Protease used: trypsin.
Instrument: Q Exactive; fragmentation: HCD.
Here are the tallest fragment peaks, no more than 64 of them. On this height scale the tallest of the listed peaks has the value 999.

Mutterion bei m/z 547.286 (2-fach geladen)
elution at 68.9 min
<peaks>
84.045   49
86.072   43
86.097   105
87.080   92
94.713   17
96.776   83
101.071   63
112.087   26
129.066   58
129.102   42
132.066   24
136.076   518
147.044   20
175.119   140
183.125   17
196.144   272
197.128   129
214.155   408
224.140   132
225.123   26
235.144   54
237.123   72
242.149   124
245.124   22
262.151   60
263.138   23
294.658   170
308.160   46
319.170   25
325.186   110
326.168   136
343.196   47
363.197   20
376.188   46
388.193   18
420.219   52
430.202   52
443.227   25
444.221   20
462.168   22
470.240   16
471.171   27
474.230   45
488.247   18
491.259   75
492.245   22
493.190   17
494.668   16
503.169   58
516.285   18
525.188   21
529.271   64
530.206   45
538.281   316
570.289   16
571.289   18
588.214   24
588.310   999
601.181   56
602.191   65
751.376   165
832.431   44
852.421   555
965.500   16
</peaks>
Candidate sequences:
  QITYPASTGR (prob. 99%)
Modified residues: none; Monoisotopic mass: 1092.5564 Da; Share of listed intensity explained: 72%; Bond coverage: 7 of 9
Fragment annotation: 588.310 y6, 852.421 y8, 136.076 immonium Y, 214.155 a2, 538.281 precursor-H2O²⁺, 294.658 y6²⁺, 751.376 y7, 175.119 y1, 326.168 b3-NH3, 224.140 b2-H2O, 242.149 b2, 325.186 b3-H2O, 86.097 immonium L/I, 491.259 y5, 237.123 y5-H2O²⁺, 101.071 a1, 420.219 y4, 84.045 immonium Q-NH3, 343.196 b3, 376.188 y7²⁺, 474.230 y5-NH3, 225.123 b2-NH3, 112.087 immonium R-NH3, 488.247 b4-H2O, 965.500 y9